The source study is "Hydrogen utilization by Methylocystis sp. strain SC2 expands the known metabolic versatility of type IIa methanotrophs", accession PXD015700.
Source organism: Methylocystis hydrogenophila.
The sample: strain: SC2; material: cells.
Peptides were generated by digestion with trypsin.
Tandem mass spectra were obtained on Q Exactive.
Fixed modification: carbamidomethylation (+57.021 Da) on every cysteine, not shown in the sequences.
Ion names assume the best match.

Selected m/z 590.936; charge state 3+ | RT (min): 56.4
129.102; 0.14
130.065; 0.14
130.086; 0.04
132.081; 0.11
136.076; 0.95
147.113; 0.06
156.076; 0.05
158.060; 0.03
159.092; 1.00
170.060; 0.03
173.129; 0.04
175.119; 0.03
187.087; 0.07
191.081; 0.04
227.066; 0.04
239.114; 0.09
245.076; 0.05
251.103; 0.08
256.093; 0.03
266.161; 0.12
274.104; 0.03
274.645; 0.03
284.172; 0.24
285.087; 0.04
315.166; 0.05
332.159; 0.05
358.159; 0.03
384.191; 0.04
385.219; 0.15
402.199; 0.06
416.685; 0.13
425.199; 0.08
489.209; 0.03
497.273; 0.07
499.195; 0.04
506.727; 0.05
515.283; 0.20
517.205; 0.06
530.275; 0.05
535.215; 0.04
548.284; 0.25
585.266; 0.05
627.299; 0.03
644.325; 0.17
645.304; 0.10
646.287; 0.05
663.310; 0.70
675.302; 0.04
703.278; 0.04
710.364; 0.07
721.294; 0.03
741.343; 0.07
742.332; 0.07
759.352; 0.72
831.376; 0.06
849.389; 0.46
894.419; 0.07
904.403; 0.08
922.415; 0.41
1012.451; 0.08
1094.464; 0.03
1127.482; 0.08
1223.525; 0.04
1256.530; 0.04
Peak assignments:
147.11 → y1
284.17 → y2
385.22 → y3
548.28 → y4
274.65 → y4++
663.31 → y5
332.16 → y5++
849.39 → y6
425.20 → y6++
1012.45 → y7
506.73 → y7++
1127.48 → y8
1256.53 → y9
315.17 → b3
402.20 → b4
515.28 → b5
644.33 → b6
759.35 → b7
922.42 → b8
1223.53 → b10
129.10 → y1-H2O
130.09 → y1-NH3
266.16 → y2-H2O
530.28 → y4-H2O
645.30 → y5-H2O
646.29 → y5-NH3
831.38 → y6-H2O
416.69 → y6-NH3++
384.19 → b4-H2O
497.27 → b5-H2O
627.30 → b6-NH3
741.34 → b7-H2O
742.33 → b7-NH3
904.40 → b8-H2O
894.42 → a8
585.27 → parent-NH3+++
227.07 → internal ED-H2O
239.11 → internal TH
245.08 → internal ED
256.09 → internal GES-H2O
274.10 → internal GES
358.16 → internal LED
517.21 → internal DYTH
136.08 → imm(Y)
159.09 → imm(W)
Match: KGESLEDYWDYTHK, very strong
Chemical formula: C80H111N19O27 | Bonds covered: 11 of 13 | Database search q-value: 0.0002 | Neutral mass: 1769.786 Da | Order not fixed by the main ion series: K1-E3